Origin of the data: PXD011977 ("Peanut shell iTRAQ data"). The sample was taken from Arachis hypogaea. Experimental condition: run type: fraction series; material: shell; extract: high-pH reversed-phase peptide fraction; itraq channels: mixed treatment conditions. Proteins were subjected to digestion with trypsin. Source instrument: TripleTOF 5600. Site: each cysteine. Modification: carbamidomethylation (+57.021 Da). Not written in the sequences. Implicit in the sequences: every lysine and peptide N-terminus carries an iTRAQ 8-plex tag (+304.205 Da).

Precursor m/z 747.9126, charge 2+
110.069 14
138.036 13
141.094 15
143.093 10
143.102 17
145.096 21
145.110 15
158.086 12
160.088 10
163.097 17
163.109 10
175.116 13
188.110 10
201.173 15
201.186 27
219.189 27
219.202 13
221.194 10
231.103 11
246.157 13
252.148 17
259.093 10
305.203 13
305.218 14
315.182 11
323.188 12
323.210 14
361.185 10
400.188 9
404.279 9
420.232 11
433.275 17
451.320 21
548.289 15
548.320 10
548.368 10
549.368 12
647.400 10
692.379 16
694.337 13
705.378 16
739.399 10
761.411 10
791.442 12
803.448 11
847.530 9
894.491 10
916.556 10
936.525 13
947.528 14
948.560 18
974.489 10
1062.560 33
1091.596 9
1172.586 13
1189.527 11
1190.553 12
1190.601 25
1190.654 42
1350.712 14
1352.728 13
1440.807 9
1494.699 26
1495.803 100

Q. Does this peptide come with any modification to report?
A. Nope.

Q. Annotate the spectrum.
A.
| m/z | ion |
|---|---|
| 175.12 | y(1) +R |
| 692.38 | y(6) |
| 791.44 | y(7) +V |
| 947.53 | y(9) +GV |
| 1062.56 | y(10) +D |
| 433.28 | b(1) +Q |
| 548.29 | b(2) +D |
| 803.45 | b(5) +GVV |
| 916.56 | b(6) +L |
| 739.40 | prec-NH3++ |

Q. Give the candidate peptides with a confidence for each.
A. QDGVVLMATTR
Reliability: firm

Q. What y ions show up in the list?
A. y1, y6, y7, y9 and y10.

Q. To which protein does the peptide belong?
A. AAA+ ATPase domain-containing protein (Ahy_A09g044176, A0A445BJM4), residues 890 to 900 (shared; other genes: 2).

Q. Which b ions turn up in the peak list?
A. b1, b2, b5 and b6.

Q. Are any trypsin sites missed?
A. There are none.